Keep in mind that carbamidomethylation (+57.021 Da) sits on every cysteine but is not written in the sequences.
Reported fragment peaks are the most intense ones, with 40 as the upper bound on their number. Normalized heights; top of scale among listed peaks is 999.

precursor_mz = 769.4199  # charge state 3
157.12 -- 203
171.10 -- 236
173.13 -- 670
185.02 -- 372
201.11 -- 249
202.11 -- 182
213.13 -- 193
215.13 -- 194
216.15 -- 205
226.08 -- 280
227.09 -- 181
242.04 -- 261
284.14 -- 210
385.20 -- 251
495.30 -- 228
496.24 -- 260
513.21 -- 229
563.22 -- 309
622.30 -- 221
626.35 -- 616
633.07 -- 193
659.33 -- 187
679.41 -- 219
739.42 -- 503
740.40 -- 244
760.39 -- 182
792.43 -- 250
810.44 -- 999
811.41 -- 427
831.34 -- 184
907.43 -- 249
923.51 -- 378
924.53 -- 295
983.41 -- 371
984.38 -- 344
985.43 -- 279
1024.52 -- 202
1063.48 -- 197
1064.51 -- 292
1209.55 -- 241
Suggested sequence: TAIK[+8.0142]EQLDSSNSTIAILQTEK[+8.0142] - confident, 99%
Mods: a heavy SILAC label on K4 and a heavy SILAC label on K21; Chemical formula: C85[13C]12H168N22[15N]4O37; Precursor error: +1.3 ppm; Backbone bonds with an ion: 12 of 20; Protein: General vesicular transport factor p115 (USO1, O60763); Taxon: Homo sapiens; Observed mass: 2305.238 Da
Fragment ions:
173.13,b(2)
284.14,y(2)
385.20,y(3)
495.30,y(4)-H2O
496.24,y(4)-NH3
513.21,y(4)
626.35,y(5)
679.41,b(6)
739.42,y(6)
740.40,y(6) isotope
792.43,b(7)
810.44,y(7)
811.41,y(7) isotope
907.43,b(8)
923.51,y(8)
1024.52,y(9)
1063.48,b(10)-H2O
1064.51,b(10)-NH3

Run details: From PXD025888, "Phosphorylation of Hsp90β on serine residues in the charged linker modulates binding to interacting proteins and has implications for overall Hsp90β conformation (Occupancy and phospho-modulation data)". The sample was obtained from Homo sapiens. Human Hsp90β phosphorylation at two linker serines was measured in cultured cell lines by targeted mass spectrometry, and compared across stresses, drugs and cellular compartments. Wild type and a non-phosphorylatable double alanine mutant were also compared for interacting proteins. Mass spectrometer: Orbitrap Fusion. Expect fragment mass errors of up to 0.5 m/z.